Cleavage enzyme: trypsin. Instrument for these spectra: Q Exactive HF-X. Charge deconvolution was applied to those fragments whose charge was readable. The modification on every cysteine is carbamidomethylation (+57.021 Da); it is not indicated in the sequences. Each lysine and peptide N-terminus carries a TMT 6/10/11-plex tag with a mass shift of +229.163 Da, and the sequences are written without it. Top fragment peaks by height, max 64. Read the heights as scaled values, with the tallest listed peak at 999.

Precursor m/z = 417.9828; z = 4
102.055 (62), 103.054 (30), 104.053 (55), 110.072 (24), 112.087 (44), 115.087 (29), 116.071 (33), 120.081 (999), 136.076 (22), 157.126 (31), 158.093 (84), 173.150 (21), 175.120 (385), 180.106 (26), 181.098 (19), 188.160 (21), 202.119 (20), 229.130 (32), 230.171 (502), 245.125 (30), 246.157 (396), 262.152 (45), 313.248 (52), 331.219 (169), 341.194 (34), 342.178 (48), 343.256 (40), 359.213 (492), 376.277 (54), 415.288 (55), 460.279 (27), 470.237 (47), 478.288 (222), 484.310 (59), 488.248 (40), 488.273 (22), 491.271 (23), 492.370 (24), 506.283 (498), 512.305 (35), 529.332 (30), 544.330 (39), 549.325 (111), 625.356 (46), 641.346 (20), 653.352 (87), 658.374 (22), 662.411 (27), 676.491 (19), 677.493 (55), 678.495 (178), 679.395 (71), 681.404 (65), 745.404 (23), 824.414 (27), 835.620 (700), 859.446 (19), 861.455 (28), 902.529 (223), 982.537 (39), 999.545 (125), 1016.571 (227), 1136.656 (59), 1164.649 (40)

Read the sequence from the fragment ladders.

The precursor ion at m/z 417.9828 carries charge 4+, so its neutral mass is 1667.902 Da.

With water plus a proton (19.018) as the starting point, the y ladder from the C-terminus reads:
y1 175.120: +156.102 = R
y2 262.152: +87.032 = S
y4 488.248: +226.096 = a gap consistent with E + P
y6 902.529: +414.281 = a gap consistent with G + K(+229.16)
y7 1016.571: +114.042 = N
Delta mass, final y ion to intact peptide (MH+): 652.34 = a stretch of undetermined residues

The b series goes from the N-terminus, and its starting value is a proton (1.007):
b1 359.213: +358.206 = E with the terminal +229.16
b2 506.283: +147.070 = F
b3 653.352: +147.069 = F
b5 824.414: +171.062 = a gap consistent with G + N

The complement of y 902.529 lies 57.03 from b 824.414: G
The complement of y 488.248 lies 357.25 from b 824.414: K(+229.16)

From these steps alone: EFFNGK<gap 226.096>SR.

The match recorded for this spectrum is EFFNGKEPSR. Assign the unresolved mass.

EP weighs 226.095, for the gap of 226.096.
The whole peptide comes to 1667.904 Da, against 1667.902 measured.

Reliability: 99%
Explained peaks: [(102.06, "imm E"), (112.09, "imm R-NH3"), (120.08, "imm F"), (158.09, "y1-NH3"), (175.12, "y1"), (180.11, "y3^2+"), (230.17, "tag ion"), (245.13, "y2-NH3"), (262.15, "y2"), (331.22, "a1"), (341.19, "y3-H2O"), (342.18, "y3-NH3"), (359.21, "b1"), (415.29, "int. GK"), (470.24, "y4-H2O"), (478.29, "a2"), (488.25, "y4"), (488.27, "b2-H2O"), (506.28, "b2"), (529.33, "int. NGK"), (544.33, "int. GKE"), (625.36, "a3"), (653.35, "b3"), (658.37, "int. NGKE"), (824.41, "b5"), (902.53, "y6"), (999.55, "y7-NH3"), (1016.57, "y7"), (1164.65, "b6-NH3")]